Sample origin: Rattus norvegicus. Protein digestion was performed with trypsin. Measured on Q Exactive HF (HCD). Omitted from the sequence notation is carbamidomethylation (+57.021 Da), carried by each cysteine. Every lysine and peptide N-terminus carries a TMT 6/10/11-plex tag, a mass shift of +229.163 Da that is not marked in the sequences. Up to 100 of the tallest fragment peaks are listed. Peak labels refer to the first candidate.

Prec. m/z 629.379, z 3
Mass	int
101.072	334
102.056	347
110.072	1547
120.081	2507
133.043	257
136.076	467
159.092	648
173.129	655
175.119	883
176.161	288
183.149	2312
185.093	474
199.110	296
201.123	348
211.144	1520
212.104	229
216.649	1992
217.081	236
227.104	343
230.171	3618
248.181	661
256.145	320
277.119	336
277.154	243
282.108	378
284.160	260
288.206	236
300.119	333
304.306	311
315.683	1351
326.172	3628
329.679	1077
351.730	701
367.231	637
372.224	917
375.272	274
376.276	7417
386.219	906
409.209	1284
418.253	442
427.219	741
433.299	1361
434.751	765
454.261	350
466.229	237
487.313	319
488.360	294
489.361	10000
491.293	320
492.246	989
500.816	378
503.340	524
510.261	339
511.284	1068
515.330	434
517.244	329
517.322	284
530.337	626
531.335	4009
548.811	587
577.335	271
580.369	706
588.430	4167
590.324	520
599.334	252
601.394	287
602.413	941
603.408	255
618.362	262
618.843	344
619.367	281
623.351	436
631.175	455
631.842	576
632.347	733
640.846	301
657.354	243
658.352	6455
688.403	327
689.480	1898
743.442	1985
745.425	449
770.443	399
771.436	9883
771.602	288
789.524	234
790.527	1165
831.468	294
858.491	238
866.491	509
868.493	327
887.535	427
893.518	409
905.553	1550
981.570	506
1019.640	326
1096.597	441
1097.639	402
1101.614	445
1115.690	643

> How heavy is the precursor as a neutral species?
(m/z − 1.00728) × 3 = 1885.115 Da.

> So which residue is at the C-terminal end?
The residue is lysine (K).

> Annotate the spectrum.
110.072 [imm H] | 120.081 [imm F] | 173.129 [internal TV-CO] | 183.149 [internal IP-CO] | 201.123 [internal TV] | 211.144 [internal IP] | 217.081 [internal DT] | 230.171 [whole tag] | 256.145 [b3 2+] | 326.172 [internal PLD] | 329.679 [b4 2+] | 367.231 [b1] | 376.276 [y1] | 386.219 [b5 2+] | 427.219 [internal PLDT] | 434.751 [b6 2+] | 454.261 [b2] | 489.361 [y2] | 491.293 [b7 2+] | 500.816 [y7-H2O 2+] | 511.284 [b3] | 548.811 [b8 2+] | 588.430 [y3] | 590.324 [b9-H2O 2+] | 599.334 [b9 2+] | 640.846 [b10-H2O 2+] | 658.352 [b4] | 689.480 [y4] | 743.442 [a5] | 771.436 [b5] | 790.527 [y5] | 868.493 [b6] | 887.535 [y6-H2O] | 905.553 [y6] | 981.570 [b7] | 1096.597 [b8] | 1115.690 [y8]

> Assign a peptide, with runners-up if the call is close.
1. HSGFIPLDTTVLK | 99%